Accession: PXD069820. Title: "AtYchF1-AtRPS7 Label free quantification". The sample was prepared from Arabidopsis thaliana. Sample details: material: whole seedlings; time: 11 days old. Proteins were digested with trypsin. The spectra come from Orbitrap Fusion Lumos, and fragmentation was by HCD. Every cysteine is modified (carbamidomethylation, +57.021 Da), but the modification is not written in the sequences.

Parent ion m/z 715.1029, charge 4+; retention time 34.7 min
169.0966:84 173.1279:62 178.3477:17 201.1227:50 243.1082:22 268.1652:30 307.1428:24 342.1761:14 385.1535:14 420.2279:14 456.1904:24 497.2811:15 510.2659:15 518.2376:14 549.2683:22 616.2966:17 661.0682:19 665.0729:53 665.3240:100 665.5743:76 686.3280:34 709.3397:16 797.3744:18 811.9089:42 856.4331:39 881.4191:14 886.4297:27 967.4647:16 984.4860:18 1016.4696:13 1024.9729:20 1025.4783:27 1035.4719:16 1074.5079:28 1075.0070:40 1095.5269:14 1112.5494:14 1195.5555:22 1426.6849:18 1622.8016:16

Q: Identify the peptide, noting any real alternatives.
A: VTPAVNQVECHPVWQQQGLHELCK
Est. probability: 0.99

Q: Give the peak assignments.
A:
- 307.1428: y2
- 420.2279: y3
- 549.2683: y4
- 686.3280: y5
- 856.4331: y7
- 984.4860: y8
- 1112.5494: y9
- 1426.6849: y11
- 1622.8016: y13
- 811.9089: y13^2+
- 1024.9729: y16^2+
- 1074.5079: y17^2+
- 1195.5555: y19^2+
- 797.3744: y19^3+
- 886.4297: y22^3+
- 665.0729: y22^4+
- 201.1227: b2
- 967.4647: y8-17
- 1095.5269: y9-17
- 173.1279: a2
- 169.0966: internal-PA
- 243.1082: internal-NQ
- 268.1652: internal-PAV
- 342.1761: internal-VNQ
- 510.2659: internal-PAVNQ
- 665.3240: y22^4+ iso1
- 665.5743: y22^4+ iso2
- 1025.4783: y16^2+ iso1
- 1075.0070: y17^2+ iso1